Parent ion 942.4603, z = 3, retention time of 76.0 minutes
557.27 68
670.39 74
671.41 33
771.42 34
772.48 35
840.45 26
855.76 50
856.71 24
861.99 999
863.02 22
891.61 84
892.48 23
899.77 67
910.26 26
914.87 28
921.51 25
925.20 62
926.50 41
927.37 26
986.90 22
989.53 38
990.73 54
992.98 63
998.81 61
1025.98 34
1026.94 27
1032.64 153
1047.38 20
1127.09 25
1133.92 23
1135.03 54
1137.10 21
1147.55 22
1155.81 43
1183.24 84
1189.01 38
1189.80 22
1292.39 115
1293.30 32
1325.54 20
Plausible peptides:
* EIPM[+31.9898]DDLVVGDIVHLSAGDM[+15.9949]IPADVR: doubtful, 20%
* ELPM[+31.9898]DDLVVGDIVHLSAGDM[+15.9949]IPADVR: doubtful, 20%
Mass alone cannot separate the I and L versions.
Measured neutral mass: 2824.359 Da
Peaks accounted for (top candidate): [(861.99, "y24+++"), (1292.39, "y24++"), (1183.24, "b22++"), (891.61, "y17++"), (670.39, "y6"), (557.27, "y5"), (990.73, "y19++"), (1135.03, "b21++"), (989.53, "y9"), (671.41, "y6 13C"), (1147.55, "y11")]

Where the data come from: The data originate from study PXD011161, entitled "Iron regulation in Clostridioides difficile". Origin (species): Clostridioides difficile 050-P50-2011. The digestion used trypsin. For these measurements the instrument was LTQ Orbitrap Elite and fragmentation was done by CID. Expect fragment mass errors of up to 0.5 m/z.